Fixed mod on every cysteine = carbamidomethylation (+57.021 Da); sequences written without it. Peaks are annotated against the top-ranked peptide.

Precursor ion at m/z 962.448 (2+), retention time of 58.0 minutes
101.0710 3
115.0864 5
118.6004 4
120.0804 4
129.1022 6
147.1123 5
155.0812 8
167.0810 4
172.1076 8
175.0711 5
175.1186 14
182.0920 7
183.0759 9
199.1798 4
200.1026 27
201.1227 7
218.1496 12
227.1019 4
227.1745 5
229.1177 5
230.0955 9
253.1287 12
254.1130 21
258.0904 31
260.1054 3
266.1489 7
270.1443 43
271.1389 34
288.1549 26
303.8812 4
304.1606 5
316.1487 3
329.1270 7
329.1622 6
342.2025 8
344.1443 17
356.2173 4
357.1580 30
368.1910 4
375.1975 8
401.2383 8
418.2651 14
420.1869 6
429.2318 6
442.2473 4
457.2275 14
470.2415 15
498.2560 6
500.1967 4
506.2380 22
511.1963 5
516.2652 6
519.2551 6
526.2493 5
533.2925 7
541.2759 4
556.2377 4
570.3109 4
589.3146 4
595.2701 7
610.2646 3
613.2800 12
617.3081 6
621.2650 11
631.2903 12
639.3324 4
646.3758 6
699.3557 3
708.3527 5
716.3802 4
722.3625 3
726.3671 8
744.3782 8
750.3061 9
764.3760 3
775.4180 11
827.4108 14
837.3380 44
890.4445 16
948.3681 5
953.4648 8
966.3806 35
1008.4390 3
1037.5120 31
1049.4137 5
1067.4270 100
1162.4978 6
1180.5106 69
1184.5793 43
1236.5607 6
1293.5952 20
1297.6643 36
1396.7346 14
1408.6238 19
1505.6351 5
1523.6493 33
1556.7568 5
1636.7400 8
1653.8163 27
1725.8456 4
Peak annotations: 175.1186 = y1 +R, 304.1606 = y2 +Q[Deamidated], 375.1975 = y3 +A, 506.2380 = y4 +M, 621.2650 = y5 +D, 750.3061 = y6 +E, 837.3380 = y7 +S, 966.3806 = y8 +E, 1067.4270 = y9 +T, 1180.5106 = y10 +L, 1293.5952 = y11 +L, 1408.6238 = y12 +D, 1523.6493 = y13 +D, 1636.7400 = y14 +L, 175.0711 = b2 +SS, 288.1549 = b3 +L, 401.2383 = b4 +L, 516.2652 = b5 +D, 631.2903 = b6 +D, 744.3782 = b7 +L, 948.3681 = y8-H2O, 1049.4137 = y9-H2O, 1162.4978 = y10-H2O, 1505.6351 = y13-H2O, 270.1443 = b3-H2O, 498.2560 = b5-H2O, 613.2800 = b6-H2O, 726.3671 = b7-H2O, 716.3802 = a7, 199.1798 = LL-CO internal, 201.1227 = SL internal, 227.1745 = LL internal, 229.1177 = LD internal, 342.2025 = LLD internal, 344.1443 = LDD internal, 429.2318 = SLLD internal, 457.2275 = LLDD internal
Best hit: SSLLDDLLTESEDMAQ[Deamidated]R (99%)
Mods: deamidation on Q16 | Formula: C78H130N20O34S | Matched intensity: 50% | Backbone bonds with an ion: 15 of 16 | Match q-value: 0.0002 | Protein match: Dynamin-1-like protein (DNM1L, O00429)

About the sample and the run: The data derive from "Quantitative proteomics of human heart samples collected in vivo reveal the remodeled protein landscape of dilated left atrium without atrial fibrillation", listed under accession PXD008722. Species of origin: Homo sapiens. Tissue homogenized, TCA precipitated, reduced/alkylated, Lys-C/trypsin in-solution digest, C18 SepPak desalting, high-pH reversed-phase prefractionation into 12 fractions; nano-LC C18 1 h gradient, Q Exactive HF, positive ESI, data-dependent Top12 HCD. Experimental condition: material: right atrium biopsy; clinical group: mitral valve regurgitation; fraction: 12. The digest was prepared with trypsin. Dissociation method: HCD.